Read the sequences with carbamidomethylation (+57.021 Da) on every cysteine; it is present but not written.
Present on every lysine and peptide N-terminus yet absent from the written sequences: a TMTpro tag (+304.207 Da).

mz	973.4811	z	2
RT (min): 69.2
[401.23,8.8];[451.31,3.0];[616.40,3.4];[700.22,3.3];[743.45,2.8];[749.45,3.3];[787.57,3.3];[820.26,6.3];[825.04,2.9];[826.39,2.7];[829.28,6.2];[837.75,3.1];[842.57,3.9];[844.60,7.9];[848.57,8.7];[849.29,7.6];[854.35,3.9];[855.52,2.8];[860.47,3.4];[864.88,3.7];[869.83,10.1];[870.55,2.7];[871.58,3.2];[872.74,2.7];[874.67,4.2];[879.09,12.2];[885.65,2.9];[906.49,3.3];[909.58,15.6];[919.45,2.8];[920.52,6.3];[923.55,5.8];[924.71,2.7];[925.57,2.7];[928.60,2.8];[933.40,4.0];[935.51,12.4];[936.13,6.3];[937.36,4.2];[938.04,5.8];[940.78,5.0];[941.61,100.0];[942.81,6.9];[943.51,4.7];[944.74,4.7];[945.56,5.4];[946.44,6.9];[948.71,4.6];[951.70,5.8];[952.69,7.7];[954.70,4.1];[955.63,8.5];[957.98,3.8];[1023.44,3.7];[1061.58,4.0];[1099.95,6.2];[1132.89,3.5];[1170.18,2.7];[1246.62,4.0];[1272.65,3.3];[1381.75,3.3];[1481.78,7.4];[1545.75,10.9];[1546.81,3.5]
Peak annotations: y3 (401.23) | y6 (700.22) | y7 (829.28) | b5 (954.70) | b7 (1246.62) | y11 (1381.75) | b10 (1545.75) | b10 iso1 (1546.81)
Rank 1: M[Oxidation]LIEFYESPDPER
Match confidence: 0.90
Chemical formula: C81[13C]7H133N17[15N]2O28S | Precursor mass error: +0.7 ppm | Intensity explained: 10% | Cleavages seen: 5 of 12 | Neutral mass: 1944.948 Da

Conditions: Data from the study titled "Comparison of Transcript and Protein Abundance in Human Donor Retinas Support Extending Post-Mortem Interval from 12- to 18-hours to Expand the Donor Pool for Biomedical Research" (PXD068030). The sample is from Homo sapiens. Conditions of this sample: material: retina (macular punch inferior to fovea); mixed in multiplex: post-mortem interval 12 h and 18 h, 7 donors; fraction: high pH fraction 21% acetonitrile. Digestion protease: trypsin. The spectra come from Orbitrap Eclipse, and fragmentation was by CID. Fragments were measured at unit resolution, so match them within 0.5 m/z.